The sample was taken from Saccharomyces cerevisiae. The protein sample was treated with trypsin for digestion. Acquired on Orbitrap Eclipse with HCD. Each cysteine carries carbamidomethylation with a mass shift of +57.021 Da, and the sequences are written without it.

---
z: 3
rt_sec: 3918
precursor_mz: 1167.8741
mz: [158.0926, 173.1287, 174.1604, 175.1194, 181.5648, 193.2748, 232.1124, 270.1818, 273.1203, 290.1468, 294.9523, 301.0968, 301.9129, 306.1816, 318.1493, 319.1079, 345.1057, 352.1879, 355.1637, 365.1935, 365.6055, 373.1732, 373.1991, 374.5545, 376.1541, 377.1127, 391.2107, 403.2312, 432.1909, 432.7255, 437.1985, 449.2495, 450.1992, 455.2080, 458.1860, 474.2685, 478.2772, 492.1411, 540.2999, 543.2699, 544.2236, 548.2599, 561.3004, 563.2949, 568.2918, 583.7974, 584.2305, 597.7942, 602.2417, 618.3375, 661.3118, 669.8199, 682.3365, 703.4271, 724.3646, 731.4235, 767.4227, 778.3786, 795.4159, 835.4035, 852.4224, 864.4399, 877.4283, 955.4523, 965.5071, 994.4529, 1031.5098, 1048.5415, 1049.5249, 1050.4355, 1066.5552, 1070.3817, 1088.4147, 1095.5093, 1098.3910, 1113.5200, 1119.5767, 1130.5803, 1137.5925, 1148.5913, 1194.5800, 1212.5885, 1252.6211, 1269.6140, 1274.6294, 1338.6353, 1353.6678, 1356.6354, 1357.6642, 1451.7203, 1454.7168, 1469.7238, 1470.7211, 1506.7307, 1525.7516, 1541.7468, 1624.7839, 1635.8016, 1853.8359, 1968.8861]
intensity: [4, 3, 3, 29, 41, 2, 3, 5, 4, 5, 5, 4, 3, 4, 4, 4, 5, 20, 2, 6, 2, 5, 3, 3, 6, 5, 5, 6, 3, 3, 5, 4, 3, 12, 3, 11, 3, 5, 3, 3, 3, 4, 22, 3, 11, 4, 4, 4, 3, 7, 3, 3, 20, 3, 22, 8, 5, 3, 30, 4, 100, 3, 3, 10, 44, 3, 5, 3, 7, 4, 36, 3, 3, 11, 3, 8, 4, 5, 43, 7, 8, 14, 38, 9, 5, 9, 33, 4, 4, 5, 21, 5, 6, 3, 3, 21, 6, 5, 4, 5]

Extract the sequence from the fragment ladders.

Given a precursor m/z of 1167.8741 and a charge of 3+, the neutral mass equals 3500.600 Da.

In the y series, reading runs from the C-terminus and begins at water plus a proton (19.018):
y1 175.1194: +156.1016 = R
y2 290.1468: +115.0274 = D
y3 403.2312: +113.0844 = L/I
y4 474.2685: +71.0373 = A
y5 561.3004: +87.0319 = S
y6 724.3646: +163.0642 = Y
y? 852.4224: +128.0578 = a gap that may be Q, or A + G (this step gives no order)
y? 965.5071: +113.0847 = L/I
y? 1066.5552: +101.0481 = T
y? 1137.5925: +71.0373 = A
y? 1252.6211: +115.0286 = D
y? 1353.6678: +101.0467 = T
y? 1454.7168: +101.0490 = T
y? 1541.7468: +87.0300 = S
Last y -> MH+ (whole peptide): 1959.86 = an open gap

b series from the N-terminal end, starting value H+ (1.007):
b? 318.1493: +317.1420 = an open gap
b? 455.2080: +137.0587 = H
b? 568.2918: +113.0838 = L/I
b? 682.3365: +114.0447 = N
b? 795.4159: +113.0794 = L/I
b? 955.4523: +160.0364 = C(+57.02)
b? 1113.5200: +158.0677 = a gap that may be A + S, or G + T (this step gives no order)
b? 1212.5885: +99.0685 = V
b? 1269.6140: +57.0255 = G
b? 1356.6354: +87.0214 = S
b? 1469.7238: +113.0884 = L/I

Across the two ladders, b 1469.7238 to the complement of y 1541.7468: 491.14 = an open gap

The steps fix <gap 317.1420>HLNLC<gap 158.0677>VGSL<gap 491.14>STTDATL<gap 128.0578>YSALDR, where a mass stands for residues that they leave open. Each L may be isoleucine.

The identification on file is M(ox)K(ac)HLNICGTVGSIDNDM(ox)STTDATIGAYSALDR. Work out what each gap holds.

M(ox)K(ac) accounts for the 317.1420 gap (calc. 317.141).
GT accounts for the 158.0677 gap (calc. 158.069).
DNDM(ox) accounts for the 491.14 gap (calc. 491.132).
GA accounts for the 128.0578 gap (calc. 128.059).
Its calculated mass is 3500.586 Da, and the precursor gives 3500.600.

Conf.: near certain
Annotated peaks: y1-NH3 at 158.0926 | y1 at 175.1194 | y2-NH3 at 273.1203 | y2 at 290.1468 | internal CGT-H2O at 301.0968 | b2 at 318.1493 | internal CGT at 319.1079 | internal DND at 345.1057 | internal HLN at 365.1935 | internal GSID at 373.1732 | internal NDM(ox) at 377.1127 | b3-CH4SO at 391.2107 | y3 at 403.2312 | internal ICGT at 432.1909 | b3-H2O at 437.1985 | b3 at 455.2080 | internal IDND at 458.1860 | y4 at 474.2685 | internal HLNI at 478.2772 | internal DNDM(ox) at 492.1411 | a4 at 540.2999 | b9-H2O++ at 548.2599 | y5 at 561.3004 | b4 at 568.2918 | b10-H2O++ at 597.7942 | b5-CH4SO at 618.3375 | b12-H2O++ at 669.8199 | b5 at 682.3365 | y6 at 724.3646 | b6-CH4SO at 731.4235 | a6 at 767.4227 | b6 at 795.4159 | y8-NH3 at 835.4035 | y8 at 852.4224 | b7 at 955.4523 | y9 at 965.5071 | b8-H2O at 994.4529 | y10-H2O at 1048.5415 | y10-NH3 at 1049.5249 | y10 at 1066.5552 | b9-H2O at 1095.5093 | b9 at 1113.5200 | y11-H2O at 1119.5767 | y11 at 1137.5925 | b10-CH4SO at 1148.5913 | b10-H2O at 1194.5800 | b10 at 1212.5885 | y12 at 1252.6211 | b11 at 1269.6140 | b12-H2O at 1338.6353 | y13 at 1353.6678 | b12 at 1356.6354 | b13-H2O at 1451.7203 | y14 at 1454.7168 | b13 at 1469.7238 | b13 isotope at 1470.7211 | y15 at 1541.7468 | y16-CH4SO at 1624.7839 | y19-CH4SO at 1968.8861